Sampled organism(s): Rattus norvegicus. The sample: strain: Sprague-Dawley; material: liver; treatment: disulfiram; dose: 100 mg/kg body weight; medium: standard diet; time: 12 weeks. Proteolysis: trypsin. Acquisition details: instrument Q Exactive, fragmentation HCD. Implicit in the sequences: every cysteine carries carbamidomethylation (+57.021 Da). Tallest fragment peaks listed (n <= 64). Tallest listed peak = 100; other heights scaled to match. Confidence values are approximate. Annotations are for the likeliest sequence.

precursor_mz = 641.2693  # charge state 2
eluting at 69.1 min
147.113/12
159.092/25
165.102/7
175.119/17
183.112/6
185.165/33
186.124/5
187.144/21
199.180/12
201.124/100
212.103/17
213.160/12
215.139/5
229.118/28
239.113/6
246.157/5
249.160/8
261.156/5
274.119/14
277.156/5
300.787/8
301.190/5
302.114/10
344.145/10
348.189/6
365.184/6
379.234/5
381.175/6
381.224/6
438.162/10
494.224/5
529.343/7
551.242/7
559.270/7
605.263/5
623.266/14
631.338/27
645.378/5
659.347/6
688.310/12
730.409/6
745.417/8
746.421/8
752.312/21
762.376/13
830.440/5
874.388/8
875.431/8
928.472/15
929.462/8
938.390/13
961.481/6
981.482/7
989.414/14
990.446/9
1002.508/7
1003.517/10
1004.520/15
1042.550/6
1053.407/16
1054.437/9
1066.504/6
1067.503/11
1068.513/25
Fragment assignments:
mz,ion
147.113,y1
159.092,imm W
201.124,a2
229.118,b2
344.145,b3
365.184,y3
494.224,y4
559.270,y5-CH4SO
605.263,y5-H2O
623.266,y5
688.310,y6-CH4SO
752.312,y6
874.388,y7-CH4SO
938.390,y7
989.414,y8-CH4SO
1053.407,y8
Best hit: DLDWEEEM[Oxidation]AK
How sure: 0.99
Not ruled out: -
Molecular formula: C54H80N12O22S
Calculated monoisotopic mass: 1280.5231 Da
Mass error: +0.8 ppm
Protein: Acyl-CoA synthetase short-chain family member 3, mitochondrial (Acss3, A0A0G2K047)
Residues: 266-275
Organism: Rattus norvegicus
Neutral mass: 1280.524 Da
Order not shown by the fragments: D1-L2, M8-A9